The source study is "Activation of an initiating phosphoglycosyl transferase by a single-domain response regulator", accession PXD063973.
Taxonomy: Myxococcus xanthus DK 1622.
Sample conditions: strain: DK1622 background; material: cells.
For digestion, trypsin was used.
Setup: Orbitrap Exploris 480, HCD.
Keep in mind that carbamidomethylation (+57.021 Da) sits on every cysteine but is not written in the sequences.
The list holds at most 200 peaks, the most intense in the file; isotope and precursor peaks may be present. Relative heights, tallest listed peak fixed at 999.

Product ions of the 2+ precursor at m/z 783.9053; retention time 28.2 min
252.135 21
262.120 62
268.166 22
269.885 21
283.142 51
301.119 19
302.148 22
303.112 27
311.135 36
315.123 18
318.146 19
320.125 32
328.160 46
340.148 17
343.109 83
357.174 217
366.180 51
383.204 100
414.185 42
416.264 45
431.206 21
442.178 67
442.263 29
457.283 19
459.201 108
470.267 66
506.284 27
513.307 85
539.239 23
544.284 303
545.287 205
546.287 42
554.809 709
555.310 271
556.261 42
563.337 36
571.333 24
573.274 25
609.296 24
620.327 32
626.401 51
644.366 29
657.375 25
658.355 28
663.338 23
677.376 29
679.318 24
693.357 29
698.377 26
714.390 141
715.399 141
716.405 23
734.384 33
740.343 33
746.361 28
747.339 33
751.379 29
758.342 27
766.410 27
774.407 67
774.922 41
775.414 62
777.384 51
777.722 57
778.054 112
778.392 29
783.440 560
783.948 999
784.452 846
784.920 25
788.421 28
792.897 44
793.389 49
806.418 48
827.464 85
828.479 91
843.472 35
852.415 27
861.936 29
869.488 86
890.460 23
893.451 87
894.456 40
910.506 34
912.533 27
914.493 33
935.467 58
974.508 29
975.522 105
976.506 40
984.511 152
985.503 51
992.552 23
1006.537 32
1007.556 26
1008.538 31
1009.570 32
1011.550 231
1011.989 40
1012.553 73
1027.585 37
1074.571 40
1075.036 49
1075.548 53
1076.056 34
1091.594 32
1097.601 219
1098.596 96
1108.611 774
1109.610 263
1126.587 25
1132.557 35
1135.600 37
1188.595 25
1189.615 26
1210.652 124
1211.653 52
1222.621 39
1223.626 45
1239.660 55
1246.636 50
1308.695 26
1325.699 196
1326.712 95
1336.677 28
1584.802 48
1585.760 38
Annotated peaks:
y4: 416.264
y6 +LD: 644.366
y8 +QA: 843.472
y9 +A: 914.493
y10 +P: 1011.550
y10++: 506.284
y11 +P: 1108.611
y11++: 554.809
y12 +M: 1239.660
y12++: 620.327
b4: 328.160
b5 +M: 459.201
b6 +P: 556.261
b9 +PAQ: 852.415
y7-NH3: 698.377
y11-NH3: 1091.594
y12-NH3: 1222.621
y13-NH3: 1336.677
b4-NH3: 311.135
b5-NH3: 442.178
a5: 431.206
int GNM: 303.112
y11++ iso1: 555.310
y10 iso1: 1012.553
y11 iso1: 1109.610
y12-NH3 iso1: 1223.626
Proposed sequence: GVGNMPPAQALDALGR 99%
Molecular formula: C66H111N21O21S
Calculated monoisotopic mass: 1565.7984 Da
Precursor error: -1.5 ppm
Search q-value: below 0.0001
Source protein: Polyketide synthase (MXAN_4527, Q1D3S8)
Position in protein: 1660-1675